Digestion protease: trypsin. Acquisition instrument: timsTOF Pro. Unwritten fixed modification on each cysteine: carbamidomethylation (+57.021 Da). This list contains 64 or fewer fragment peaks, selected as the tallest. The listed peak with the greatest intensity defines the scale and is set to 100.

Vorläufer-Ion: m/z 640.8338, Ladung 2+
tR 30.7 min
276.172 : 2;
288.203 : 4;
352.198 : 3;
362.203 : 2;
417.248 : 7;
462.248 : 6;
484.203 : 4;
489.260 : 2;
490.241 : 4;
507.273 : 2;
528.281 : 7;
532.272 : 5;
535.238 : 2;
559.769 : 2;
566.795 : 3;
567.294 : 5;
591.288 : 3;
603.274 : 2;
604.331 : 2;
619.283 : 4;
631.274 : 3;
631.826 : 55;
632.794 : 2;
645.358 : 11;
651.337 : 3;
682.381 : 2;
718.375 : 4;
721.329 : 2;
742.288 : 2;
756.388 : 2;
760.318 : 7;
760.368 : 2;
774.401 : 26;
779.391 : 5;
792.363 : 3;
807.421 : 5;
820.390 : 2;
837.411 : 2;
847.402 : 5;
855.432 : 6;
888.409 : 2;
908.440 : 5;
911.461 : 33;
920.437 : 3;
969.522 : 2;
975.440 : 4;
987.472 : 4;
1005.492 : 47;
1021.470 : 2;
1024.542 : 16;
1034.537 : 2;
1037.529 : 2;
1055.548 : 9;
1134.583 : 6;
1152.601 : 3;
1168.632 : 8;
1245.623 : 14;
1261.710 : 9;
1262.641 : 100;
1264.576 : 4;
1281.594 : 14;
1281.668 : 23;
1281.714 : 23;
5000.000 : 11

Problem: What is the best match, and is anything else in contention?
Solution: QQLHELDELR
P(correct): 99%

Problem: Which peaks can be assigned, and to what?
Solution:
288.203,y2
352.198,b3-H2O
417.248,y3
489.260,b4-H2O
490.241,b4-NH3
507.273,b4
532.272,y4
619.283,b5-NH3
631.826,precursor-H2O^2
645.358,y5
756.388,y6-H2O
774.401,y6
847.402,b7-NH3
911.461,y7
1024.542,y8
1134.583,y9-H2O
1152.601,y9

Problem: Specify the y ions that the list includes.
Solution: y2, y3, y4, y5, y6, y7, y8 and y9.

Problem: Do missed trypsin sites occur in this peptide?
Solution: None.

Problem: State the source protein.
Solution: Dynein heavy chain 1, axonemal (EDS130_LOCUS5585, A0A813TSS1, Adineta ricciae), residues 1484 to 1493 (not unique: other genes encoding it, 13).

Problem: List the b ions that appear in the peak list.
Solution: b4.